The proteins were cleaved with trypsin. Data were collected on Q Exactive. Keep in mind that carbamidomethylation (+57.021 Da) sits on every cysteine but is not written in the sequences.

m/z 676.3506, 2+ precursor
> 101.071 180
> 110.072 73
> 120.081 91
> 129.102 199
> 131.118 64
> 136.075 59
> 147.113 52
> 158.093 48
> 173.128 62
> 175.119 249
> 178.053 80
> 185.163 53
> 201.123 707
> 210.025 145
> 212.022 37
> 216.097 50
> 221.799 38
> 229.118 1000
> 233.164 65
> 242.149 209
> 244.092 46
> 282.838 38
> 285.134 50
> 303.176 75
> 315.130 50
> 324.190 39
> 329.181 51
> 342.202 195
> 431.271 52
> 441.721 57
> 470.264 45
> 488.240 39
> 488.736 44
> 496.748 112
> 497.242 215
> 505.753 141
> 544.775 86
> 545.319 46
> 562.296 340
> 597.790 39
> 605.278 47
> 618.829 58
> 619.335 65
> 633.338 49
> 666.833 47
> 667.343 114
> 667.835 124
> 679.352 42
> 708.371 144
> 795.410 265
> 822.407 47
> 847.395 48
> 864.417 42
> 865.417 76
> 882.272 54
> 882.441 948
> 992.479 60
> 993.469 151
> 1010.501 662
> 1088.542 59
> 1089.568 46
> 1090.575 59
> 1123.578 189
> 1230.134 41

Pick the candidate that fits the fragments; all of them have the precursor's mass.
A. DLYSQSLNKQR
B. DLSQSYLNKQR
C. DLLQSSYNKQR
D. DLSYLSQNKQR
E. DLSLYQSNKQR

C fits best. Matching b and y ions: 8 for A, 8 for B, 16 for C, 8 for D and 8 for E.

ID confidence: 99%
What each peak is: [(175.119, "y1 +R"), (303.176, "y2 +Q"), (431.271, "y3 +K"), (545.319, "y4 +N"), (708.371, "y5 +Y"), (795.410, "y6 +S"), (882.441, "y7 +S"), (441.721, "y7²⁺"), (1010.501, "y8 +Q"), (505.753, "y8²⁺"), (1123.578, "y9 +L"), (562.296, "y9²⁺"), (618.829, "y10²⁺ +L"), (229.118, "b2 +DL"), (342.202, "b3 +L"), (470.264, "b4 +Q"), (158.093, "y1-NH3"), (865.417, "y7-NH3"), (992.479, "y8-H2O"), (993.469, "y8-NH3"), (496.748, "y8-H2O²⁺"), (497.242, "y8-NH3²⁺"), (324.190, "b3-H2O"), (201.123, "a2"), (667.343, "prec-H2O²⁺"), (667.835, "prec-NH3²⁺"), (216.097, "int(QS)"), (242.149, "int(LQ)"), (329.181, "int(LQS)"), (101.071, "immonium Q"), (136.075, "immonium Y"), (619.335, "y10²⁺ 13C")]